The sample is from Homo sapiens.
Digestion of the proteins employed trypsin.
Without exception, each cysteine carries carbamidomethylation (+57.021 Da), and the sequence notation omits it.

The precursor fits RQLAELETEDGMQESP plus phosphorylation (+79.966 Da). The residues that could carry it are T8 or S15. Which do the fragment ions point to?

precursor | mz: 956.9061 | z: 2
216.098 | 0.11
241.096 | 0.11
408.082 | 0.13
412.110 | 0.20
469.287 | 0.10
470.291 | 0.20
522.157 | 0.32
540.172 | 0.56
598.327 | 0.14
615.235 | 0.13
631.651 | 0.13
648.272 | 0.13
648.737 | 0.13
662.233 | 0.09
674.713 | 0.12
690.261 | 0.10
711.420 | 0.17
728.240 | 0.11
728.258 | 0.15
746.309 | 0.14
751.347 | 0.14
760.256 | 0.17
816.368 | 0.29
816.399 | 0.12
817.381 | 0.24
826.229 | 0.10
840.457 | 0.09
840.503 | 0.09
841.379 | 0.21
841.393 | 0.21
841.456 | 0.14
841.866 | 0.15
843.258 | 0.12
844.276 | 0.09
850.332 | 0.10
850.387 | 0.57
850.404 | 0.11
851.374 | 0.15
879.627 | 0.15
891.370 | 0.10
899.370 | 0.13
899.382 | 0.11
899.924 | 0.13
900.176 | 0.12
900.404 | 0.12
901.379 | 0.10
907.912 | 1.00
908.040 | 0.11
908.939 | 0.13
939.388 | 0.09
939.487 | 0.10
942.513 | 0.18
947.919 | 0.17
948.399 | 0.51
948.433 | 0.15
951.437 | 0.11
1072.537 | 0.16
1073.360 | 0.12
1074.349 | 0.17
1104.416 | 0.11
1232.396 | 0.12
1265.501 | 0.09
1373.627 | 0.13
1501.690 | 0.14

The modification must be on S15, not on T8, to fit y(3) at 412.110, y(4) at 540.172 and b(13)++ at 751.347. Site: S15. Peptide: RQLAELETEDGMQES[+79.9663]P.

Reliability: almost certain, 99%
Annotation: precursor-H3PO4++ (907.912), b(15)-H3PO4++ (850.387), y(4) (540.172), precursor-NH3++ (948.399), y(4)-H2O (522.157), y(3) (412.110), b(6) (711.420), b(5) (598.327), b(13)++ (751.347), b(13) (1501.690), b(15)++ (899.370), b(12) (1373.627), y(7) (843.258), y(9) (1073.360), y(6) (728.240), y(10)-H3PO4 (1104.416), b(4) (469.287), y(7)-NH3 (826.229), b(7) (840.457)